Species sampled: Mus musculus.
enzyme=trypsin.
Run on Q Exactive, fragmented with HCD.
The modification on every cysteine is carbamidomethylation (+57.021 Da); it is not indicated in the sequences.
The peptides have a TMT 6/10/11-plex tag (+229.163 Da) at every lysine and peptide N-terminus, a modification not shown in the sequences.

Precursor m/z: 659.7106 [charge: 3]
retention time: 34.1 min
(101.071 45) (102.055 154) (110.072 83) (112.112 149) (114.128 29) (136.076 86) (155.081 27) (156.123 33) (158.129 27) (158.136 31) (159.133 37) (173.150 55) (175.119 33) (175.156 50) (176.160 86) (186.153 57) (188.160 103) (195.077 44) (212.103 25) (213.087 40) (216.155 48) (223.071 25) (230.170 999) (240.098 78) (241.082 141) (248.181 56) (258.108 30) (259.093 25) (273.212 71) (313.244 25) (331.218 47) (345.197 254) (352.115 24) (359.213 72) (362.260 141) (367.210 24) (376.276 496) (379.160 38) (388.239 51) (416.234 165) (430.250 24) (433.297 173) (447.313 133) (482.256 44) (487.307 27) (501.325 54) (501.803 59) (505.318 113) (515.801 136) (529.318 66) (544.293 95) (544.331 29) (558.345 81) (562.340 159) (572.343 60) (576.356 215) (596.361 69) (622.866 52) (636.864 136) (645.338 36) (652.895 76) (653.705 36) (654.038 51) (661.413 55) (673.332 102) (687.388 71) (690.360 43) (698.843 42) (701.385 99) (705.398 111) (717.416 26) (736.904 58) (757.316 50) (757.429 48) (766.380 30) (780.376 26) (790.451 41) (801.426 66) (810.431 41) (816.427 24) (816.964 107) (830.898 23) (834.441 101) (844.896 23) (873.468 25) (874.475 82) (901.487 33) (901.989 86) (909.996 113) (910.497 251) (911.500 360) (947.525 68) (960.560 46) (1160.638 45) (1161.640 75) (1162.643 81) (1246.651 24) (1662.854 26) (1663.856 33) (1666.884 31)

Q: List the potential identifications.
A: DAQEKLEQ(deam)AEK (99%)

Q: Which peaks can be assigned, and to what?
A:
  101.07 immonium Q
  102.06 immonium E
  230.17 cleaved tag
  345.20 b1
  376.28 y1
  388.24 a2
  416.23 b2
  487.31 y2-H2O
  505.32 y2
  515.80 b5^2+
  544.29 b3
  558.35 y3-H2O
  572.34 b6^2+
  576.36 y3
  636.86 b7^2+
  645.34 a4
  652.90 y7^2+
  653.71 precursor-H2O^3+
  654.04 precursor-NH3^3+
  673.33 b4
  687.39 y4-H2O
  701.39 b8^2+
  705.40 y4
  717.42 y8^2+
  736.90 b9^2+
  801.43 b10^2+
  816.43 y5-H2O
  816.96 y10^2+
  834.44 y5
  947.53 y6

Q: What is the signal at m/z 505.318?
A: You are looking at y2 at m/z 505.318, which corresponds to the last 2 residues (EK), charge 1+.

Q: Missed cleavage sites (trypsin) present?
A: Yes: after K5 (1 in all).

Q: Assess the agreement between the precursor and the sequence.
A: The error is +3.3 ppm relative to the theoretical m/z of 659.7084.